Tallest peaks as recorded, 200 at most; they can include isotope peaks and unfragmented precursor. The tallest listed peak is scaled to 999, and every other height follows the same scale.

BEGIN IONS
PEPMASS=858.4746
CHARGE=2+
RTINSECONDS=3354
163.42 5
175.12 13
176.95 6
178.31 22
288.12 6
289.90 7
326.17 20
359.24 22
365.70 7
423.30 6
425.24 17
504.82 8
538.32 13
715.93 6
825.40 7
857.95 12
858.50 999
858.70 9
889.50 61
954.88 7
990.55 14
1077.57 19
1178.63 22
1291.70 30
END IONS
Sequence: DPLVLTSTPPAHLAQR
Confidence in the match: strong
Could also be: -
Modified residues: none
Monoisotopic mass: 1714.9366 Da
Mass error: -1.1 ppm
Bond coverage: 7 of 15
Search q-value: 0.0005
Stretches of unproven order: D1-L3, P9-Q15
Peak labels:
- y1, 175.12
- b3, 326.17
- int. PLVL, 423.30
- b4, 425.24
- b5, 538.32
- y8, 889.50
- y9, 990.55
- y10, 1077.57
- y11, 1178.63
- y12, 1291.70

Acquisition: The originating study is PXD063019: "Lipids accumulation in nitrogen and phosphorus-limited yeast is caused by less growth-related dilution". Species listed for the study: Yarrowia lipolytica and Rhodotorula toruloides. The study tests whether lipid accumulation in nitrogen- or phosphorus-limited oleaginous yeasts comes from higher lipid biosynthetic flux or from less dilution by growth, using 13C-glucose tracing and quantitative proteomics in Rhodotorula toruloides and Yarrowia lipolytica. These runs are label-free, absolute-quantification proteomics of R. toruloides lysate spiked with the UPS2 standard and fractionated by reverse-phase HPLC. The sample: strain: IFO0880; material: cells; method: label-free data-dependent acquisition, Orbitrap Fusion Lumos. Proteolysis was carried out with trypsin. Fragmentation was carried out by HCD.